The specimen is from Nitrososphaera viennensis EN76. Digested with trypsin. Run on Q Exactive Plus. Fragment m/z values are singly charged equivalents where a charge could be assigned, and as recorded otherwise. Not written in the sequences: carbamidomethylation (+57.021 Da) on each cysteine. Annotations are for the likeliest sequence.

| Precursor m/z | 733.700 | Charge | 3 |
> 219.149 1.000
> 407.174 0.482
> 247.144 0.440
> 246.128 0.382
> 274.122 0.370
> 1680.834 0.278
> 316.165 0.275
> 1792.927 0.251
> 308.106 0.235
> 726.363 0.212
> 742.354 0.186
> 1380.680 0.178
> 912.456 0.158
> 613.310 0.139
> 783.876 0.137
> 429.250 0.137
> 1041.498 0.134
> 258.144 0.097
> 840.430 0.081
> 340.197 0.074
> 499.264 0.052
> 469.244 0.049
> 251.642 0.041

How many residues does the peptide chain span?
19 residues long.

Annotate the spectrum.
219.149 (a2); 246.128 (internal CI-CO); 247.144 (b2); 258.144 (y2-NH3); 274.122 (internal CI); 308.106 (internal FC); 340.197 (internal PNK); 407.174 (b3); 469.244 (internal PNKE); 499.264 (y4); 613.310 (y5); 726.363 (y13++); 742.354 (y6); 783.876 (y14++); 840.430 (y15++); 912.456 (y8); 1041.498 (y9); 1380.680 (y12); 1792.927 (y16)

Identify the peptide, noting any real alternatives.
VFCILDAPNKEAVENSHQK (99%)

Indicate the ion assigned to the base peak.
m/z: 219.149 | Ion: a2 | Description: the first 2 residues (VF), charge 1+, minus CO

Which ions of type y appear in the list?
y4, y5, y6, y8, y9, y12, y13, y14, y15 and y16.

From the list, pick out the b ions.
b2 and b3.

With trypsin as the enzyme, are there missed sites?
missed=1; after K10.